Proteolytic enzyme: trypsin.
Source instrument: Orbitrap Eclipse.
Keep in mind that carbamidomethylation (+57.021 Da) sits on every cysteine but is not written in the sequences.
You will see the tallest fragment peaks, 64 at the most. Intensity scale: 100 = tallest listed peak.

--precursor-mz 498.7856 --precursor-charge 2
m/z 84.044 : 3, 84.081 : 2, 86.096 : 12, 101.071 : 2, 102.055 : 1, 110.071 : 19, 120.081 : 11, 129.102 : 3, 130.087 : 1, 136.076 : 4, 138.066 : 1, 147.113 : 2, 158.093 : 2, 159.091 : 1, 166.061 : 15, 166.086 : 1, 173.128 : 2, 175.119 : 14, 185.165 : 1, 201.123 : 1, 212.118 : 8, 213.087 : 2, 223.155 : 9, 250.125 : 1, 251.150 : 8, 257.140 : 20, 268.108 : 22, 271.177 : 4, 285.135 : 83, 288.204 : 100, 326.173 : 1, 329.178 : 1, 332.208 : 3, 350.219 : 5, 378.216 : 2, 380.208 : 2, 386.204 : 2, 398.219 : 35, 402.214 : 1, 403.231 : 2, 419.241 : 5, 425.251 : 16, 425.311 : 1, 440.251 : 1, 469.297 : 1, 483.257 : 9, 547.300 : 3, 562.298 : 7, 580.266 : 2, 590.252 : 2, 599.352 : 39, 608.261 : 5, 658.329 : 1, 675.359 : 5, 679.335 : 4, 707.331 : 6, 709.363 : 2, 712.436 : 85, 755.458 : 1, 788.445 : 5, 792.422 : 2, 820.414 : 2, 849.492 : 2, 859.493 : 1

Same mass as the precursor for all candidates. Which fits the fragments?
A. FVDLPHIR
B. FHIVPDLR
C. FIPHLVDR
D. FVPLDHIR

Chosen: B (FHIVPDLR).

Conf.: 0.99
Fragment annotation:
immonium L/I: 86.096
immonium H: 110.071
immonium F: 120.081
y1-NH3: 158.093
y1: 175.119
internal PD: 213.087
internal HI-CO: 223.155
internal HI: 251.150
a2: 257.140
y2-NH3: 271.177
b2: 285.135
y2: 288.204
internal PDL: 326.173
internal HIV: 350.219
b3-H2O: 380.208
y3-NH3: 386.204
b3: 398.219
y3: 403.231
y7²⁺: 425.251
y4-NH3: 483.257
y5: 599.352
b6: 709.363
y6: 712.436
y7: 849.492